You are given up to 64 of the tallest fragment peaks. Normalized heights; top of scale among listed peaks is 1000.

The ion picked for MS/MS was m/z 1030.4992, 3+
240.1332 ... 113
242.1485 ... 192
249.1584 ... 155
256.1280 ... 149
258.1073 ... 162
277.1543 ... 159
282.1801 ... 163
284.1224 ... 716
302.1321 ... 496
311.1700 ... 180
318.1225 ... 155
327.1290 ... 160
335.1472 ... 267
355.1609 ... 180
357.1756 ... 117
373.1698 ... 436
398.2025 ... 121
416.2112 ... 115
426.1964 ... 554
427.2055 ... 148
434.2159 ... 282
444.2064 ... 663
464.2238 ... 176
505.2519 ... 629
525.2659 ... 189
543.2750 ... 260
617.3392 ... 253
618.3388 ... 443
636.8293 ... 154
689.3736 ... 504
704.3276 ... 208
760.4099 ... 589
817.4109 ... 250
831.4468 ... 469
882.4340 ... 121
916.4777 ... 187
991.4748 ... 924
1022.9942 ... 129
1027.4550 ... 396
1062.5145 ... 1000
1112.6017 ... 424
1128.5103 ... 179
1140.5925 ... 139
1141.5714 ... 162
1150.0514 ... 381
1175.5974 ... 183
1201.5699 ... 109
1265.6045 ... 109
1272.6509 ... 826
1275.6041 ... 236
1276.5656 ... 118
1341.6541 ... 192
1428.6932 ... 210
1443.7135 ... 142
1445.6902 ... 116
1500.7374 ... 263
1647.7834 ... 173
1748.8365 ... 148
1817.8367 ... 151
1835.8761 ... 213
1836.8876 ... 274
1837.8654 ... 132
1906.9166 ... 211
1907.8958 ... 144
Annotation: 335.1472 [y2 +C[+57.0215]R], 434.2159 [y3 +V], 505.2519 [y4 +A], 618.3388 [y5 +L], 689.3736 [y6 +A], 760.4099 [y7 +A], 831.4468 [y8 +A], 991.4748 [y9 +C[+57.0215]], 1062.5145 [y10 +A], 1175.5974 [y11 +L], 1272.6509 [y12 +P], 636.8293 [y12++], 1443.7135 [y14 +GN], 1500.7374 [y15 +G], 1748.8365 [y17 +TF], 1835.8761 [y18 +S], 1906.9166 [y19 +A], 1150.0514 [y23++], 302.1321 [b3 +DSV], 373.1698 [b4 +A], 444.2064 [b5 +A], 543.2750 [b6 +V], 1817.8367 [b19], 318.1225 [y2-NH3], 1265.6045 [y25-NH3++], 284.1224 [b3-H2O], 355.1609 [b4-H2O], 426.1964 [b5-H2O], 525.2659 [b6-H2O], 416.2112 [a5], 242.1485 [internal VAA], 256.1280 [internal TPG], 282.1801 [internal PLA], 357.1756 [internal TPGT], 464.2238 [internal PGTHA], 1836.8876 [y18 isotope]
Putative peptide: DSVAAVFTPGTHASTFGGNPLAC[+57.0215]AAALAVC[+57.0215]R (prob. 99%)
Molecular formula: C133H209N39O42S2
Theoretical neutral mass: 3088.4859 Da
Error: -3.3 ppm
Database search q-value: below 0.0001
Source protein: Acetylornithine aminotransferase (argD, A0A0K2G7C3)
Protein positions: 267-297
Protein's organism: Nitrospira moscoviensis
Precursor neutral mass: 3088.476 Da

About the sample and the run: Organism(s): Nitrospira moscoviensis. Sample details: run type: fraction series; strain: M-1; genome: NZ_CP011801.1; material: cells; medium: NOB mineral salts medium with nitrite; setting: membrane bioreactor, steady state; extract: soluble protein fraction, high pH reversed-phase fractionated; fraction: high pH fraction 8. The protease here was trypsin. Measured on Q Exactive.